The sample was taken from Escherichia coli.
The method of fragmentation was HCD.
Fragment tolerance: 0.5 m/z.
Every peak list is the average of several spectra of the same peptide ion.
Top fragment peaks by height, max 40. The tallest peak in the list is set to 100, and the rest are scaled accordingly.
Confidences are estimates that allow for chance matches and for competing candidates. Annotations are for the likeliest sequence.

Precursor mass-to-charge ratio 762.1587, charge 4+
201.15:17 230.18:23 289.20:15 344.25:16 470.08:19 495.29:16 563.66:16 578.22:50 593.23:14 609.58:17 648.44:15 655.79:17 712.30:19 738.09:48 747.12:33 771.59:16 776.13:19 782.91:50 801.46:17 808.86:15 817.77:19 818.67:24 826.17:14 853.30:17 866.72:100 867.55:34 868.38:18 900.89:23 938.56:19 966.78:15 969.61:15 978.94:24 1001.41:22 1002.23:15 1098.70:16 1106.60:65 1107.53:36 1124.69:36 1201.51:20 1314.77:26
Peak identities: {"b2": 201.15, "a3": 230.18, "y2": 289.20, "y8++": 470.08, "y16+++": 578.22, "y13++": 747.12, "y14++": 782.91, "y7": 801.46, "y16++": 866.72, "y8": 938.56, "y20++": 1098.70, "y9-H2O": 1106.60, "y9-H2O isotope": 1107.53, "y9": 1124.69, "b12": 1314.77}
First choice: LSGGFLFKMYGLPAAAIAIWHSAKPENR
Match confidence: fairly high, 90%
PTMs: none; Chemical formula: C143H217N37O35S; Matched intensity: 52%; Source protein: PTS system glucose-specific EIICB component (ptsG, P69786); Position in protein: 250-277; Organism: Escherichia coli; Order not fixed by the main ion series: L1-S2, G3-K8, M9-L12, P13-A14, A16-I19, S22-E26, N27-R28